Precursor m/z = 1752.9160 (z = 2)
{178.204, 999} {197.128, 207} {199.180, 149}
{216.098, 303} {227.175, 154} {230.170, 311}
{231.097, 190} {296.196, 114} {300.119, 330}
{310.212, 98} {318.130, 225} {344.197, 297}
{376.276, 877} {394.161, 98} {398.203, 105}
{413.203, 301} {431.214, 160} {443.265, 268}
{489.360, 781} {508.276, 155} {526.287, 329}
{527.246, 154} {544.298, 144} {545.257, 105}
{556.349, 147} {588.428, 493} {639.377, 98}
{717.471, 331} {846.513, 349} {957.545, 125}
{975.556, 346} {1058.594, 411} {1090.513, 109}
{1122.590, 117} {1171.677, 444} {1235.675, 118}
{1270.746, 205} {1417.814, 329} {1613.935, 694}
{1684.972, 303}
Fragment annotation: 376.28 y1 | 489.36 y2 | 588.43 y3 | 717.47 y4 | 846.51 y5 | 975.56 y6 | 1122.59 y7 | 1235.68 y8 | 227.18 b2 | 544.30 b5 | 957.55 y6-H2O | 1058.59 y7-CH4SO | 1171.68 y8-CH4SO | 1270.75 y9-CH4SO | 1417.81 y10-CH4SO | 1613.94 y12-CH4SO | 1684.97 y13-CH4SO | 310.21 b3-H2O | 526.29 b5-H2O | 639.38 b6-H2O | 199.18 a2 | 300.12 int(TES-H2O) | 318.13 int(TES) | 344.20 int(PVF) | 394.16 int(TYE) | 431.21 int(ITES) | 443.27 int(PVFV) | 556.35 int(PVFVL) | 230.17 tag ion
Top hit: IITESLNTSQYTYEIAPVFVLM(+15.99)EEEVLK(+229.16)
Probability correct: 0.90
Runners-up: none in contention
Molecular formula: C157[13C]4H255N32[15N]O51S
Theoretical neutral mass: 3503.8200 Da
Error: -0.7 ppm
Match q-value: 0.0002
From protein: Cysteine sulfinic acid decarboxylase (Csad, Q9DBE0)
Position in protein: 106-133
Observed mass: 3503.817 Da
Stretches of unproven order: T3-S5, L6-V20

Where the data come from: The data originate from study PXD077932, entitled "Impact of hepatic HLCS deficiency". Material from Mus musculus was analysed. Study of how liver-specific loss of the biotin ligase Hlcs, which removes all biotin-dependent carboxylation, changes the liver proteome. Livers of 24 h fasted Hlcs floxed mice injected with eGFP (control) or iCre virus were pooled in one TMT 10-plex set and fractionated into 24 fractions. Sample conditions: run type: fraction series; material: liver; genotype: Hlcs floxed; time: 24 h fasted; tmt mix: eGFP-injected control and iCre-injected Hlcs liver knockout; fraction: 1. Digestion was done with trypsin. Fragmentation was carried out by HCD, with Orbitrap Fusion Lumos as the instrument.